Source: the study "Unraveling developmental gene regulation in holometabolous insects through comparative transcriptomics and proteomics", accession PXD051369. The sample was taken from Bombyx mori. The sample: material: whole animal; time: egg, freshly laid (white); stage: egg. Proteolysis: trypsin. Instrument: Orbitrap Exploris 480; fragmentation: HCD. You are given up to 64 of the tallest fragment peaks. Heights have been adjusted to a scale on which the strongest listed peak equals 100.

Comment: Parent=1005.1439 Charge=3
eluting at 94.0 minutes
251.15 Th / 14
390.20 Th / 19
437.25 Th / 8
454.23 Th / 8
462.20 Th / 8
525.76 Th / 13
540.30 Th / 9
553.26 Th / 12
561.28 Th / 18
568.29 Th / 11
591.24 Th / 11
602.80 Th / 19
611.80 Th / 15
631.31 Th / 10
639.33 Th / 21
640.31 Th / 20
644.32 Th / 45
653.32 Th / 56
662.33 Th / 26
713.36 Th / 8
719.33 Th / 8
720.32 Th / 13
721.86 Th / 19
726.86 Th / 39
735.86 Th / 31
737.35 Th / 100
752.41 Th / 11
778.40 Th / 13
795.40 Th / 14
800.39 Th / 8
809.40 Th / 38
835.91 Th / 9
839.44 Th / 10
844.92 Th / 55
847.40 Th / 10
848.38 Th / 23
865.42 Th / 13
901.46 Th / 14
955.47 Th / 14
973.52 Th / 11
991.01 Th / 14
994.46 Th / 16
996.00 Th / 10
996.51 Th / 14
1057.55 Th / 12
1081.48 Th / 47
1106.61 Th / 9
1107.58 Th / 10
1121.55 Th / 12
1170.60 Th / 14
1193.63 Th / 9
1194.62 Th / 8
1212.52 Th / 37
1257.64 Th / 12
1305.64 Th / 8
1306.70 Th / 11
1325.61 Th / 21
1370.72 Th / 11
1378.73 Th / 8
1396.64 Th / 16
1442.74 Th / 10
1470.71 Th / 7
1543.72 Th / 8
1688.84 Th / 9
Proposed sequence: LHYIGH(cam)SQGATTFFALMSEQPSYNEK, 70%; or something else, 30%
Identified fragments:
251.15 Th / 14 [b(2)]
390.20 Th / 19 [y(3)]
437.25 Th / 8 [?]
454.23 Th / 8 [?]
462.20 Th / 8 [int(PSYN)]
525.76 Th / 13 [b(9)^2]
540.30 Th / 9 [?]
553.26 Th / 12 [y(4)]
561.28 Th / 18 [b(10)^2]
568.29 Th / 11 [?]
591.24 Th / 11 [int(PSYNE)]
602.80 Th / 19 [b(11)-H2O^2]
611.80 Th / 15 [b(11)^2]
631.31 Th / 10 [?]
639.33 Th / 21 [?]
640.31 Th / 20 [?]
644.32 Th / 45 [?]
653.32 Th / 56 [b(12)-H2O^2]
662.33 Th / 26 [b(12)^2]
713.36 Th / 8 [?]
719.33 Th / 8 [y(6)-H2O]
720.32 Th / 13 [y(6)-NH3]
721.86 Th / 19 [?]
726.86 Th / 39 [b(13)-H2O^2]
735.86 Th / 31 [b(13)^2]
737.35 Th / 100 [y(6)]
752.41 Th / 11 [?]
778.40 Th / 13 [b(6)]
795.40 Th / 14 [?]
800.39 Th / 8 [b(14)-H2O^2]
809.40 Th / 38 [b(14)^2]
835.91 Th / 9 [b(15)-H2O^2]
839.44 Th / 10 [?]
844.92 Th / 55 [b(15)^2]
847.40 Th / 10 [?]
848.38 Th / 23 [y(7)-NH3]
865.42 Th / 13 [?]
901.46 Th / 14 [b(16)^2]
955.47 Th / 14 [?]
973.52 Th / 11 [?]
991.01 Th / 14 [?]
994.46 Th / 16 [y(8)]
996.00 Th / 10 [?]
996.51 Th / 14 [?]
1057.55 Th / 12 [?]
1081.48 Th / 47 [y(9)]
1106.61 Th / 9 [?]
1107.58 Th / 10 [?]
1121.55 Th / 12 [b(10)]
1170.60 Th / 14 [?]
1193.63 Th / 9 [?]
1194.62 Th / 8 [?]
1212.52 Th / 37 [y(10)]
1257.64 Th / 12 [?]
1305.64 Th / 8 [b(12)-H2O]
1306.70 Th / 11 [?]
1325.61 Th / 21 [y(11)]
1370.72 Th / 11 [?]
1378.73 Th / 8 [?]
1396.64 Th / 16 [y(12)]
1442.74 Th / 10 [?]
1470.71 Th / 7 [b(13)]
1543.72 Th / 8 [y(13)]
1688.84 Th / 9 [?]